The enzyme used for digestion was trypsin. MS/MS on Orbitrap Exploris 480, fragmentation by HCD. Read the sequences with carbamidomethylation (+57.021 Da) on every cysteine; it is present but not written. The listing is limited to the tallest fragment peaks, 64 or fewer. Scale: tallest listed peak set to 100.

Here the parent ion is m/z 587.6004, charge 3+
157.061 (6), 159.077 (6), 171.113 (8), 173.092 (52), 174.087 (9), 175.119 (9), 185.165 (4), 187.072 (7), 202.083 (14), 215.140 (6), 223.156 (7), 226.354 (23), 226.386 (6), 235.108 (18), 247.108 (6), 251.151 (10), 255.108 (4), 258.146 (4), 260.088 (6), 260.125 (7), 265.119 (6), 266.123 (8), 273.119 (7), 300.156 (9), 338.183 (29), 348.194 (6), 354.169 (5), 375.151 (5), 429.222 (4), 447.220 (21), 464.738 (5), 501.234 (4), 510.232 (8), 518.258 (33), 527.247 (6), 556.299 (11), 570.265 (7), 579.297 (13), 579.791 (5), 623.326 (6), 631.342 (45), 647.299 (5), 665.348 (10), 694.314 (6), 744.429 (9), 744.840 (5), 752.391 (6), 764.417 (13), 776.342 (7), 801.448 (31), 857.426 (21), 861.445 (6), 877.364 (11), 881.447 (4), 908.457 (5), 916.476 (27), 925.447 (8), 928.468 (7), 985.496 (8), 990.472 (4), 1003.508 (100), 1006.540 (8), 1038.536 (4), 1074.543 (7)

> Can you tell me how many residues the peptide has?
Length: 16 residues.

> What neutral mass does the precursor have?
That works out to 1759.779 Da: (m/z − 1.00728) × 3.

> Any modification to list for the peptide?
Yes; deamidation on N14.

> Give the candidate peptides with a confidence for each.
{"NSATSADEQPHIGN(+0.98)YR": 0.98}

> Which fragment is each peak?
| m/z | ion |
|---|---|
| 338.18 | y2 |
| 857.43 | y7 |
| 202.08 | b2 |
| 174.09 | a2 |
| 175.12 | y1 |
| 985.50 | y8 |
| 510.23 | y4 |
| 273.12 | b3 |
| 623.33 | y5 |
| 247.11 | y4-NH3++ |
| 694.31 | y12++ |
| 744.84 | y13++ |
| 255.11 | b3-H2O |
| 429.22 | y7++ |

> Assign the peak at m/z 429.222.
The identity of the m/z 429.222 peak is y7++: the last 7 residues (PHIGNYR), charge 2+.

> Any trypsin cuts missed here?
No missed sites.